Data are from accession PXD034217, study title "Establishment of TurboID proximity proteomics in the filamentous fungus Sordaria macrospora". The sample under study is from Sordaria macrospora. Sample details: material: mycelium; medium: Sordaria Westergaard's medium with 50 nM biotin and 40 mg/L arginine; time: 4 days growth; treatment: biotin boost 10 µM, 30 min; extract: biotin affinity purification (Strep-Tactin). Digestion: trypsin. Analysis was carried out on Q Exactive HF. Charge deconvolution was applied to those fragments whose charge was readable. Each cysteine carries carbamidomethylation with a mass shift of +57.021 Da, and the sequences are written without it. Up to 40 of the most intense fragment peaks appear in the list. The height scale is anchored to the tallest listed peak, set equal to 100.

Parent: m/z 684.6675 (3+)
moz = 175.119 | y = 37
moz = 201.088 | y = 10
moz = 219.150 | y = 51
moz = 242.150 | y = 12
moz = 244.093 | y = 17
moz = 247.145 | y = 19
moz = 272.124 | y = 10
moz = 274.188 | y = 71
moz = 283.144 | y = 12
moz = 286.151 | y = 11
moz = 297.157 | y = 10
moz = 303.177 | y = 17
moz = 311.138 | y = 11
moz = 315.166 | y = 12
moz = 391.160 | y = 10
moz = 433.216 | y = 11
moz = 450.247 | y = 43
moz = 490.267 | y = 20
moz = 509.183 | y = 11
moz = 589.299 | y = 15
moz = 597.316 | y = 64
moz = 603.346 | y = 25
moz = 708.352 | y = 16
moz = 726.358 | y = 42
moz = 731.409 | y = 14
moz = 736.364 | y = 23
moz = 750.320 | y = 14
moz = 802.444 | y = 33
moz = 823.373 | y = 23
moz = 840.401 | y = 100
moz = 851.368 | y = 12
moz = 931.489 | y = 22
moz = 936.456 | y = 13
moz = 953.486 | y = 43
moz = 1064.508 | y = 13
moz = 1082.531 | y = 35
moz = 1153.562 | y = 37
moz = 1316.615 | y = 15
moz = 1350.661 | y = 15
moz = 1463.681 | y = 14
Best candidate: FVADGVFYAELNEFFQR
Match probability: 99%
Competing matches: none
Formula: C98H134N22O27; Monoisotopic mass: 2050.9789 Da; Matched intensity: 71%; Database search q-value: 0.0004; Protein's organism: Sordaria macrospora; Precursor neutral mass: 2050.981 Da; Stretches of unproven order: F1-V2, A3-V6
Peak assignments:
moz = 175.119 | y = 37 | assignment = y_1
moz = 201.088 | y = 10 | assignment = internal AE
moz = 219.150 | y = 51 | assignment = a_2
moz = 242.150 | y = 12 | assignment = ?
moz = 244.093 | y = 17 | assignment = internal NE
moz = 247.145 | y = 19 | assignment = b_2
moz = 272.124 | y = 10 | assignment = internal DGV
moz = 274.188 | y = 71 | assignment = ?
moz = 283.144 | y = 12 | assignment = internal FY-CO
moz = 286.151 | y = 11 | assignment = y_2-NH3
moz = 297.157 | y = 10 | assignment = ?
moz = 303.177 | y = 17 | assignment = y_2
moz = 311.138 | y = 11 | assignment = internal FY
moz = 315.166 | y = 12 | assignment = ?
moz = 391.160 | y = 10 | assignment = internal NEF
moz = 433.216 | y = 11 | assignment = ?
moz = 450.247 | y = 43 | assignment = y_3
moz = 490.267 | y = 20 | assignment = ?
moz = 509.183 | y = 11 | assignment = ?
moz = 589.299 | y = 15 | assignment = b_6
moz = 597.316 | y = 64 | assignment = y_4
moz = 603.346 | y = 25 | assignment = ?
moz = 708.352 | y = 16 | assignment = y_5-H2O
moz = 726.358 | y = 42 | assignment = y_5
moz = 731.409 | y = 14 | assignment = ?
moz = 736.364 | y = 23 | assignment = b_7
moz = 750.320 | y = 14 | assignment = ?
moz = 802.444 | y = 33 | assignment = ?
moz = 823.373 | y = 23 | assignment = y_6-NH3
moz = 840.401 | y = 100 | assignment = y_6
moz = 851.368 | y = 12 | assignment = ?
moz = 931.489 | y = 22 | assignment = ?
moz = 936.456 | y = 13 | assignment = y_7-NH3
moz = 953.486 | y = 43 | assignment = y_7
moz = 1064.508 | y = 13 | assignment = y_8-H2O
moz = 1082.531 | y = 35 | assignment = y_8
moz = 1153.562 | y = 37 | assignment = y_9
moz = 1316.615 | y = 15 | assignment = y_10
moz = 1350.661 | y = 15 | assignment = ?
moz = 1463.681 | y = 14 | assignment = y_11